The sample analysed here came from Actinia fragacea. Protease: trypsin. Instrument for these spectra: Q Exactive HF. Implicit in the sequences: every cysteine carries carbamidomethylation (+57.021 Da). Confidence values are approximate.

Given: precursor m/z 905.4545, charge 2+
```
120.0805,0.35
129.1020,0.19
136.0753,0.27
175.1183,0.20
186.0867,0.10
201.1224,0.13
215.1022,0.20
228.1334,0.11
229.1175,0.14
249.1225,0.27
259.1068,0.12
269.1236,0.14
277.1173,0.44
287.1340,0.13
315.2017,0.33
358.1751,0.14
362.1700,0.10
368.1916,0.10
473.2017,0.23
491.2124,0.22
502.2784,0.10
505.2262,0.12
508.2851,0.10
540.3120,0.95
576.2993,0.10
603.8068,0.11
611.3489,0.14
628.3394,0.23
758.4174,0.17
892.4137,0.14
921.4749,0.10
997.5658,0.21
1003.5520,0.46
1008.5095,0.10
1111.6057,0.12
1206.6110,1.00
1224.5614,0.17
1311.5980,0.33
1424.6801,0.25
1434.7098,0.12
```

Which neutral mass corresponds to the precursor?
1808.894 Da, from (m/z − 1.00728) × 2.

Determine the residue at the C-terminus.
It is lysine (K).

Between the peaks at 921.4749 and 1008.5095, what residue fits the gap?
The separation is 87.0346, consistent with serine (S) at residue mass 87.0320.

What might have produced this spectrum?
EFVDLPTSYFAPGAPAK, 0.99

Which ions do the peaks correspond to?
F immonium = 120.08, y1-H2O = 129.10, Y immonium = 136.08, y2-NH3 = 201.12, internal VD = 215.10, internal DL = 229.12, a2 = 249.12, b2-H2O = 259.11, b2 = 277.12, y3 = 315.20, b3-H2O = 358.18, internal FVD = 362.17, b4-H2O = 473.20, b4 = 491.21, y6 = 540.31, y12^2 = 603.81, y7 = 611.35, y8 = 758.42, y9 = 921.47, y10 = 1008.51, y12 = 1206.61, b13 = 1424.68, y14 = 1434.71

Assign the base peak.
The peak at m/z 1206.6110 is y12: the last 12 residues (PTSYFAPGAPAK), charge 1+.

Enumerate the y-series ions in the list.
y3, y6, y7, y8, y9, y10, y12 and y14.

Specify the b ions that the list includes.
b2, b4 and b13.